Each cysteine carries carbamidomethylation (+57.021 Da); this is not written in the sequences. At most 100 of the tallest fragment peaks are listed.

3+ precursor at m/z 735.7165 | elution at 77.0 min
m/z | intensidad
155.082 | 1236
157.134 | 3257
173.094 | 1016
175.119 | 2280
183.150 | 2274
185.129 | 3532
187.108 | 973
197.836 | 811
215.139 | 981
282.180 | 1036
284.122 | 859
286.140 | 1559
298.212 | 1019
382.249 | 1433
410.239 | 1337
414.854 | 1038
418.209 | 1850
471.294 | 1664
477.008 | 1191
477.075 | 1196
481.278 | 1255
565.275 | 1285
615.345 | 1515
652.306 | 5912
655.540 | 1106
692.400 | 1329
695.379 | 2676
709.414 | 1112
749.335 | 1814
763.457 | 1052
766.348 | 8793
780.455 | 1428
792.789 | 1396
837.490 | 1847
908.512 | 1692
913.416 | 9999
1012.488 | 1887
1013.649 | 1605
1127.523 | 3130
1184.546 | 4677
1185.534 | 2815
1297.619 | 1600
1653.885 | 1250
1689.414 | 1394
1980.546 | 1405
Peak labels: 175.12 [y1 +R]; 418.21 [y3 +NE]; 565.28 [y4 +F]; 652.31 [y5 +S]; 766.35 [y6 +N]; 913.42 [y7 +F]; 1012.49 [y8 +V]; 1127.52 [y9 +D]; 1184.55 [y10 +G]; 1297.62 [y11 +L]; 185.13 [b2 +AL]; 298.21 [b3 +L]; 709.41 [b7]; 780.46 [b8 +A]; 837.49 [b9 +G]; 908.51 [b10 +A]; 749.34 [y6-NH3]; 481.28 [b5-H2O]; 692.40 [b7-NH3]; 157.13 [a2]; 282.18 [internal PLA]; 286.14 [internal LGD]; 410.24 [internal PLAGA]
Candidate: ALLSNPLAGALGDVFNSFNER (confident, 99%)
Intensity explained: 67%; Backbone bonds with an ion: 15 of 20; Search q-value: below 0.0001; Species: Gibberella zeae; Measured neutral mass: 2204.128 Da; Order taken from the database: A1-L2, S4-L7, N19-E20

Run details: The sample is from Fusarium graminearum. The sample: extract: stress granule-enriched fraction. Protein cleavage by trypsin. Tandem mass spectra were obtained on Q Exactive.